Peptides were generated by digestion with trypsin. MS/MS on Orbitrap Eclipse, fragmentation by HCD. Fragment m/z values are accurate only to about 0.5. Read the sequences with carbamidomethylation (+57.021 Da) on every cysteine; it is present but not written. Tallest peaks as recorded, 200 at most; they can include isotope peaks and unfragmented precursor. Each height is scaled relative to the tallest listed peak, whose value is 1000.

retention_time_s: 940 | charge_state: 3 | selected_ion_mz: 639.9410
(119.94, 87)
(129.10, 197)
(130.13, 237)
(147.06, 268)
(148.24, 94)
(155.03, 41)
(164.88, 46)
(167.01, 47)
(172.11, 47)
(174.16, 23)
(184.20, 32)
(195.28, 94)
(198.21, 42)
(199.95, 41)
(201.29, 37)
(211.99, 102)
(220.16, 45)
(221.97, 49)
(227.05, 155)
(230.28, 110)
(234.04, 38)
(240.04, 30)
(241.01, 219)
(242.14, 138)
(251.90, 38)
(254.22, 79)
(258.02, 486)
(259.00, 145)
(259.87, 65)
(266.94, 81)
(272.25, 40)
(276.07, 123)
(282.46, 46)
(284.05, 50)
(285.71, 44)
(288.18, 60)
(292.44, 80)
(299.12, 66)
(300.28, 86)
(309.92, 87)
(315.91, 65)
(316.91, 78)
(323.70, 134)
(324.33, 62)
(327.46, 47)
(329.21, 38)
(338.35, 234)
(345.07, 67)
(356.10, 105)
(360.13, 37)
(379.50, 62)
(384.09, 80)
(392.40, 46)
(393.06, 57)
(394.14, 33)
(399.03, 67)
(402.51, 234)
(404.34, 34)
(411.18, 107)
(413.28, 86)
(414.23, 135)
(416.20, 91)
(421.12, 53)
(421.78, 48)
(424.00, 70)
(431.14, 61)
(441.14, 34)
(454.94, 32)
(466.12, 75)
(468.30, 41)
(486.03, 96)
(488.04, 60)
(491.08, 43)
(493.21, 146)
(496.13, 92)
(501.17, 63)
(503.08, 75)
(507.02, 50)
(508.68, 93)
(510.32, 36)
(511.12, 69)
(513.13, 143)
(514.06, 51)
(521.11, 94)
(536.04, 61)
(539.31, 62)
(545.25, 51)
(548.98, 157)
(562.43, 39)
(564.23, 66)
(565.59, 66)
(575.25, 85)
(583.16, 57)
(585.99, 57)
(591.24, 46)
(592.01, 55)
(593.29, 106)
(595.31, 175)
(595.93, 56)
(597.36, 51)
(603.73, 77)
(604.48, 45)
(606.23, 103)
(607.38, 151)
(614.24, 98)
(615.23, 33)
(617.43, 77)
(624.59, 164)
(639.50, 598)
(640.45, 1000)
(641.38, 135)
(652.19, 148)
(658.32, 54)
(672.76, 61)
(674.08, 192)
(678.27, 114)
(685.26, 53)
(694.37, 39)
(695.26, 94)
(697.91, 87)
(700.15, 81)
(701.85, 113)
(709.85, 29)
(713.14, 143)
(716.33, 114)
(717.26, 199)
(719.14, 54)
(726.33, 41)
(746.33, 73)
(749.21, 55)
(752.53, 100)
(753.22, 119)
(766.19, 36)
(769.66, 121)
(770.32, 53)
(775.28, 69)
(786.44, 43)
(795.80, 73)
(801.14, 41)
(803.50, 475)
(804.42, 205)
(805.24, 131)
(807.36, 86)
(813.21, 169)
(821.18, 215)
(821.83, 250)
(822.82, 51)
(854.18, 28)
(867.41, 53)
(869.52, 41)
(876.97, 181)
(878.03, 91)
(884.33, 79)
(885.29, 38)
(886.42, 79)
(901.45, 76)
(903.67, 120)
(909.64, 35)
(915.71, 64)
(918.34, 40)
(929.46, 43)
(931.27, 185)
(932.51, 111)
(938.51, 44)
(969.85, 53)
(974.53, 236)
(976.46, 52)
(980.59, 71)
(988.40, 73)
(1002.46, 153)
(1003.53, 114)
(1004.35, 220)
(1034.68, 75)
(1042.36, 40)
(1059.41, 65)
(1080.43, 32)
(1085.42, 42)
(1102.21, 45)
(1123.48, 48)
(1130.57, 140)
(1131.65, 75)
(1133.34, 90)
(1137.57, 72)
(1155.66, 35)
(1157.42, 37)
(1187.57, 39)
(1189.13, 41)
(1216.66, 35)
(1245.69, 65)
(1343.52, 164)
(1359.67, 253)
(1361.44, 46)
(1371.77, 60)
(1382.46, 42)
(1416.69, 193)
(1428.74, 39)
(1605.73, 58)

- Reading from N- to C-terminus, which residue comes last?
  Glutamine, Q.

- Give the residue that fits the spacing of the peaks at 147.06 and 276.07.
  With a residue mass of 129.04, glutamate (E) matches the gap of 129.01.

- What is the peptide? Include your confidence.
  1) RPCPYEQAQGGDGPEEQ	99%

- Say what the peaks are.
  129.10 -> a1 or y1-H2O, 147.06 -> y1, 254.22 -> b2, 276.07 -> y2, 402.51 -> b6(2+), 414.23 -> b3, 511.12 -> b4, 674.08 -> y6, 803.50 -> b6, 804.42 -> b6 iso1, 821.83 -> b15(2+), 886.42 -> b16(2+), 931.27 -> b7, 1002.46 -> b8, 1003.53 -> b8 iso1, 1130.57 -> b9, 1131.65 -> b9 iso1, 1187.57 -> b10, 1359.67 -> b12, 1416.69 -> b13

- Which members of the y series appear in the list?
  y1, y2 and y6.

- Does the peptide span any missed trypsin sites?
  No.